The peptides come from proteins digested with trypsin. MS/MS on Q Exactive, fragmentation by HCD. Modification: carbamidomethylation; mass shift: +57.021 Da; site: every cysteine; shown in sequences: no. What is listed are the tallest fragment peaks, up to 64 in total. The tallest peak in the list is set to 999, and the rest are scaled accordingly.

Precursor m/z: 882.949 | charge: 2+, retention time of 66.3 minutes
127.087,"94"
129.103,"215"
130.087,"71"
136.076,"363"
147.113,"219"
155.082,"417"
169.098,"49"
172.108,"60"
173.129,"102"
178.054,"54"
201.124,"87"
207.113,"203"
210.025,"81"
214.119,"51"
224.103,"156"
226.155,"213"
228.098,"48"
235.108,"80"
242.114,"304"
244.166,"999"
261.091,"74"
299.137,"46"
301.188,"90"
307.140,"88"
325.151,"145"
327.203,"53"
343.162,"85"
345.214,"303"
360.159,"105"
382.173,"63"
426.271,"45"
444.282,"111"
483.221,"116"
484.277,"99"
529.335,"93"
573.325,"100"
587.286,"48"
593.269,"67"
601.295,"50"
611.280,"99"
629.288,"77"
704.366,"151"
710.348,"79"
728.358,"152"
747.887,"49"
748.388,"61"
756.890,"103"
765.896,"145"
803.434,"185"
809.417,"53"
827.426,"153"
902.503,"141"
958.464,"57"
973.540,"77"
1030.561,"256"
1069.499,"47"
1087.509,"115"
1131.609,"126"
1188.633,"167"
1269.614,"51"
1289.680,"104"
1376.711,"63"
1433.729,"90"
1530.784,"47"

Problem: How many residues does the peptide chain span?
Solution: The peptide has 18 residues.

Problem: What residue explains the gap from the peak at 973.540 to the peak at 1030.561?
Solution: The residue matching the gap of 57.021 is glycine (G), residue mass 57.021.

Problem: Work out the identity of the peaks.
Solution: 147.113: y1 | 244.166: y2 | 345.214: y3 | 444.282: y4 | 573.325: y5 | 704.366: y6 | 803.434: y7 | 902.503: y8 | 973.540: y9 | 1030.561: y10 | 1131.609: y11 | 1188.633: y12 | 1289.680: y13 | 1376.711: y14 | 1433.729: y15 | 1530.784: y16 | 765.896: y16++ | 235.108: b2 | 129.103: y1-H2O | 130.087: y1-NH3 | 226.155: y2-H2O | 327.203: y3-H2O | 426.271: y4-H2O | 756.890: y16-H2O++ | 207.113: a2 | 127.087: PG-CO internal | 155.082: PG internal | 169.098: AP internal | 173.129: VT-CO internal | 201.124: VT internal | 224.103: PGS-H2O internal | 242.114: PGS internal | 261.091: ME internal | 343.162: PGST internal | 360.159: VME internal | 136.076: imm Y

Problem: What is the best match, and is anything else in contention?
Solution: YAPGSTGTGAVVMEVTPK
Posterior probability: 0.99

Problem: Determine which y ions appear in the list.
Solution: y1, y2, y3, y4, y5, y6, y7, y8, y9, y10, y11, y12, y13, y14, y15 and y16.